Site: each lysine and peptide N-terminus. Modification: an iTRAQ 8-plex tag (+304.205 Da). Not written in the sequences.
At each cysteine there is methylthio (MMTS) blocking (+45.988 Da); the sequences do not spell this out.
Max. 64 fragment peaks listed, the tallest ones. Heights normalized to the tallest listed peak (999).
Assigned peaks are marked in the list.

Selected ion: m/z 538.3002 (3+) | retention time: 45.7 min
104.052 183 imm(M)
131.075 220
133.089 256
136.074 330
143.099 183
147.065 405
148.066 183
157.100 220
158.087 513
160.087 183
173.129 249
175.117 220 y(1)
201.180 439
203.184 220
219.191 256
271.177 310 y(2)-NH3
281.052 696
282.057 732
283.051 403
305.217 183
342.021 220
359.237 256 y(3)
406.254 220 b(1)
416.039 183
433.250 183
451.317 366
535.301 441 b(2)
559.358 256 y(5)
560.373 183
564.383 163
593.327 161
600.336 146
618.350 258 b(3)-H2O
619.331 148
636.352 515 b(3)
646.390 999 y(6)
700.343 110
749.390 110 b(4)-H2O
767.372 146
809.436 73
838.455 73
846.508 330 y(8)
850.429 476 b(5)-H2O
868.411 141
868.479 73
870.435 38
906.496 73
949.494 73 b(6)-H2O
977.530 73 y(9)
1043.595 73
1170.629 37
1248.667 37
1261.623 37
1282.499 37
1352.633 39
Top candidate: TETMTVSSLAIR
Assignment confidence: very strong
Other possibilities: -
Mass error: -1.3 ppm
Matched intensity: 36%
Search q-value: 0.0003
Protein: Band 4.1-like protein 1 (EPB41L1, Q9H4G0)
Protein positions: 697-708
Residues whose order the peaks leave open: T5-V6, S8-L9, A10-I11

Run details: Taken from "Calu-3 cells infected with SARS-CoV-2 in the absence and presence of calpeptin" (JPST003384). The material is from Homo sapiens. Recorded for this sample: strain: Calu-3; material: cells. For digestion, trypsin was used. MS instrument: TripleTOF 5600.